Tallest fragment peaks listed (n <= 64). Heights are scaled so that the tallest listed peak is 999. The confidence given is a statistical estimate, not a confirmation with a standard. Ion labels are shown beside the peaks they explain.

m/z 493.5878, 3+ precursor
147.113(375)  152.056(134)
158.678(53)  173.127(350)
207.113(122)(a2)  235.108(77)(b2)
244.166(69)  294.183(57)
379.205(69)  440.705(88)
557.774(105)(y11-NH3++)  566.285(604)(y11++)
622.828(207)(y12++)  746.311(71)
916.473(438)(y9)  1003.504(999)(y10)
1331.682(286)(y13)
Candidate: FSLQSPYGGGRPGR [90%]
Error: -0.7 ppm
Matched intensity: 69%
Peptide ends: one end was not made by the enzyme

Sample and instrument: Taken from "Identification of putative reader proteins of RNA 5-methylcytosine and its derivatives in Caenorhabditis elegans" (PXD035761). Sampled organism(s): Caenorhabditis elegans. The sample: material: whole worm lysate, RNA bait pulldown; time: gravid adult; medium: NGM plates with E. coli HB101. Digestion was done with trypsin. Data acquired on Q Exactive. The peak lists were processed by MaxQuant, which moves fragments of known charge to their 1+ m/z.